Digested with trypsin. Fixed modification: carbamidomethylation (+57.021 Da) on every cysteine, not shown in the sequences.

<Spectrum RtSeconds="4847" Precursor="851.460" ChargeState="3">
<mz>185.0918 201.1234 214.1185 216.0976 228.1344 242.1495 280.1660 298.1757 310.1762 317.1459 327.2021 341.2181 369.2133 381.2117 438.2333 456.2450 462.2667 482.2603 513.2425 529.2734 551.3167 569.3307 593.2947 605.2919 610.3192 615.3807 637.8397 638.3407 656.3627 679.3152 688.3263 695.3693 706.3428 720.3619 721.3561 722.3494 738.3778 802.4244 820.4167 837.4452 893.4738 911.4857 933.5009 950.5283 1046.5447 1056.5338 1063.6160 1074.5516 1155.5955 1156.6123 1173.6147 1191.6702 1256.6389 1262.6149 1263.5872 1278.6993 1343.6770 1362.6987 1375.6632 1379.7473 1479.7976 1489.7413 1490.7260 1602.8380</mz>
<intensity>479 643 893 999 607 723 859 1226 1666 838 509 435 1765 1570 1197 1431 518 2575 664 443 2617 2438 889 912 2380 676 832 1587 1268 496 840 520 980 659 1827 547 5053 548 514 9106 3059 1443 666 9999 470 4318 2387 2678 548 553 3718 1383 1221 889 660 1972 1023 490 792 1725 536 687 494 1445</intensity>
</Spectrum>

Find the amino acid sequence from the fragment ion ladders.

Neutral precursor mass: 2551.358 Da, from m/z 851.460 at charge 3+.

The y series is read from the C-terminus and starts from water plus a proton (19.018):
y2 310.1762: +291.1584 = a gap that fits K + Y (order open)
y3 381.2117: +71.0355 = A
y4 482.2603: +101.0486 = T
y5 610.3192: +128.0589 = Q
y6 738.3778: +128.0586 = Q
y7 837.4452: +99.0674 = V
y8 950.5283: +113.0831 = L/I
y9 1063.6160: +113.0877 = L/I
y10 1191.6702: +128.0542 = Q
y11 1278.6993: +87.0291 = S
y12 1379.7473: +101.0480 = T
Final y -> MH+: 1172.62 = a gap that this step does not resolve

b ladder as read from the N-terminus, with a proton (1.007) as the base:
b2 185.0918: +184.0845 = a gap that fits P + S (order open)
b3 298.1757: +113.0839 = L/I
b4 369.2133: +71.0376 = A
b5 456.2450: +87.0317 = S
b6 569.3307: +113.0857 = L/I
b7 656.3627: +87.0320 = S
b 911.4857: +255.1230 = a gap that this step does not resolve
b 1074.5516: +163.0659 = Y
b 1173.6147: +99.0631 = V
b 1489.7413: +316.1266 = a gap that fits C(+57.02) + R (order open)
b 1602.8380: +113.0967 = L/I

The steps fix <gap 184.0845>LASLS<gap 255.1230>YVTSQLLVQQTA<gap 291.1584>, where a mass stands for residues that they leave open. L is written for L/I.

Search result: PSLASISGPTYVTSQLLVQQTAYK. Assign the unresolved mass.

184.0845: PS, 184.085 by calculation
255.1230: GPT, 255.122 by calculation
291.1584: YK, 291.158 by calculation
Whole peptide: calculated 2551.353 Da, measured 2551.358.

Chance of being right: 99%
Fragment ions: 310.18 is y2, 381.21 is y3, 482.26 is y4, 610.32 is y5, 738.38 is y6, 837.45 is y7, 950.53 is y8, 1063.62 is y9, 1191.67 is y10, 1278.70 is y11, 1379.75 is y12, 185.09 is b2, 298.18 is b3, 369.21 is b4, 456.25 is b5, 569.33 is b6, 656.36 is b7, 911.49 is b10, 1074.55 is b11, 1173.61 is b12, 1489.74 is b15, 1602.84 is b16, 593.29 is y5-17, 720.36 is y6-18, 721.36 is y6-17, 820.42 is y7-17, 933.50 is y8-17, 280.17 is b3-18, 438.23 is b5-18, 551.32 is b6-18, 695.37 is b8-18, 893.47 is b10-18, 1056.53 is b11-18, 1155.60 is b12-18, 1343.68 is b14-18, 341.22 is a4, 1046.54 is a11, 201.12 is SL internal, 216.10 is SQ internal, 228.13 is VQ internal, 242.15 is QL internal, 317.15 is TSQ internal